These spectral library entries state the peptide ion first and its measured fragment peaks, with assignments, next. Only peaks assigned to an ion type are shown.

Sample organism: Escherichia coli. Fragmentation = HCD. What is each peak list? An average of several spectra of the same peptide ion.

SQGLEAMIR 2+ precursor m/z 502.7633
mz:84.045 ab:7 ann:imm E-H2O | mz:86.097 ab:100 ann:imm L/I | mz:101.071 ab:4 ann:imm Q | mz:102.055 ab:5 ann:imm E | mz:104.053 ab:6 ann:imm M |
mz:112.087 ab:2 ann:imm R-NH3 | mz:158.092 ab:4 ann:y1-NH3 | mz:175.119 ab:30 ann:y1 | mz:188.103 ab:4 ann:a2 | mz:198.087 ab:4 ann:b2-H2O |
mz:199.071 ab:11 ann:b2-NH3 | mz:216.098 ab:42 ann:b2 | mz:255.108 ab:2 ann:b3-H2O | mz:256.091 ab:6 ann:b3-NH3 | mz:271.176 ab:4 ann:y2-NH3 |
mz:273.119 ab:21 ann:b3 | mz:288.203 ab:5 ann:y2 | mz:300.155 ab:2 ann:internal GLE | mz:371.192 ab:3 ann:internal GLEA | mz:402.216 ab:2 ann:y3-NH3 |
mz:419.243 ab:7 ann:y3 | mz:450.242 ab:5 ann:y8-H2O++ | mz:490.282 ab:22 ann:y4 | mz:601.311 ab:3 ann:y5-H2O | mz:619.323 ab:29 ann:y5 |
mz:732.407 ab:9 ann:y6 | mz:772.402 ab:2 ann:y7-NH3 | mz:789.427 ab:81 ann:y7 | mz:900.459 ab:9 ann:y8-NH3
Estimated probability: 99%